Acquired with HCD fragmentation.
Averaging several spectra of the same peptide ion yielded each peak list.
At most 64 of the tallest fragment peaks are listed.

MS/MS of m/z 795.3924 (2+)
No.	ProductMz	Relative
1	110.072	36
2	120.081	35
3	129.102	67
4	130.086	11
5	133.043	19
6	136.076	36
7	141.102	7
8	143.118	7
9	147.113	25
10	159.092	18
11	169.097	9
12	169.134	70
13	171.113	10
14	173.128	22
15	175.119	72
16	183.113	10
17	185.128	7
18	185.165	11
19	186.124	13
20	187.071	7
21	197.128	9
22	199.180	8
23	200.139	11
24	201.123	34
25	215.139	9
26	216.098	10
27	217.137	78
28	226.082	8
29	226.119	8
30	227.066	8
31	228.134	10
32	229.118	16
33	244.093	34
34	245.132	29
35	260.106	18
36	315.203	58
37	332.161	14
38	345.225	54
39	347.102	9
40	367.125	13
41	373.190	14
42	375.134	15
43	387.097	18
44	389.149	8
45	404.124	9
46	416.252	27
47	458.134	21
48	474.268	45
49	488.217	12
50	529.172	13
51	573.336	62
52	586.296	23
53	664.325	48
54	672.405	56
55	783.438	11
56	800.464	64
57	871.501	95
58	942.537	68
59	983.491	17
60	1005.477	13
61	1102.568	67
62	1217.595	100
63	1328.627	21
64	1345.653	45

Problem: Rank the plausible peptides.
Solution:
* LMQDC[Carbamidomethyl]AAQVVEGIR (very high, 99%)

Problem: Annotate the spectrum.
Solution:
- 175.119: y1
- 345.225: y3
- 474.268: y4
- 573.336: y5
- 672.405: y6
- 800.464: y7
- 871.501: y8
- 942.537: y9
- 1102.568: y10
- 1217.595: y11
- 1345.653: y12
- 245.132: b2
- 373.190: b3
- 488.217: b4
- 783.438: y7-NH3
- 1328.627: y12-NH3
- 664.325: y12-H2O++
- 217.137: a2
- 143.118: int. GI-CO
- 171.113: int. GI
- 187.071: int. EG
- 200.139: int. QV-CO
- 201.123: int. VE-CO
- 216.098: int. QD-CO
- 228.134: int. QV
- 229.118: int. VE
- 244.093: int. QD
- 260.106: int. MQ
- 347.102: int. DC[Carbamidomethyl]A
- 375.134: int. MQD
- 404.124: int. QDC[Carbamidomethyl]
- 133.043: imm. C(cam)

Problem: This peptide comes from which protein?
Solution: Ion-translocating oxidoreductase complex subunit C (rsxC, P77611), residues 185 to 198.

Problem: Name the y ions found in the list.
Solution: y1, y3, y4, y5, y6, y7, y8, y9, y10, y11 and y12.